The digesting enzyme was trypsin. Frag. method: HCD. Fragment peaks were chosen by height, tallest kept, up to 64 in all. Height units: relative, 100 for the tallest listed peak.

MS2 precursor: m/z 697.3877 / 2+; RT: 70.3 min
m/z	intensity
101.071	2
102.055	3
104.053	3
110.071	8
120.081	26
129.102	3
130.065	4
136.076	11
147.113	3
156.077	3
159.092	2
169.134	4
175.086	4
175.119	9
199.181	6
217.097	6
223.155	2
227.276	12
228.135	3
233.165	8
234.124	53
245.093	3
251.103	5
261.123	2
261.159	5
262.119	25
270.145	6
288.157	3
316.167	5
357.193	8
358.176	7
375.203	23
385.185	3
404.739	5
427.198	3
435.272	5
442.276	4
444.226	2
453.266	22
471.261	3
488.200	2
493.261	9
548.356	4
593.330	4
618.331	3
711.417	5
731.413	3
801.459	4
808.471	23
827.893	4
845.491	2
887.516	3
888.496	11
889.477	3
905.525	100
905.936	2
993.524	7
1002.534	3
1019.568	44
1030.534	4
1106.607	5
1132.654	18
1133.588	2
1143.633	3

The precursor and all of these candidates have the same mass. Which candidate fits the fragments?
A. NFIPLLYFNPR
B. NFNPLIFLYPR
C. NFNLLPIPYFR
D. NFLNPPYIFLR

Answer: D
b and y ions matched: 5 for A, 5 for B, 5 for C and 12 for D.

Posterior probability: 0.99
Fragment assignments:
- 175.119: y1
- 435.272: y3
- 548.356: y4
- 711.417: y5
- 808.471: y6
- 404.739: y6 2+
- 905.525: y7
- 453.266: y7 2+
- 1019.568: y8
- 1132.654: y9
- 262.119: b2
- 375.203: b3
- 888.496: y7-NH3
- 1002.534: y8-NH3
- 245.093: b2-NH3
- 357.193: b3-H2O
- 358.176: b3-NH3
- 234.124: a2
- 228.135: LN internal
- 233.165: FL-CO internal
- 261.123: PY internal
- 261.159: FL internal
- 471.261: PPYI internal
- 618.331: PPYIF internal
- 731.413: PPYIFL internal
- 120.081: imm F
- 136.076: imm Y
Further peaks fit a co-eluting peptide: SSILDATIFLADK/2 at m/z 697.39, with y1 147.113, b3 288.157, y5 593.330, y9 993.524, y10 1106.607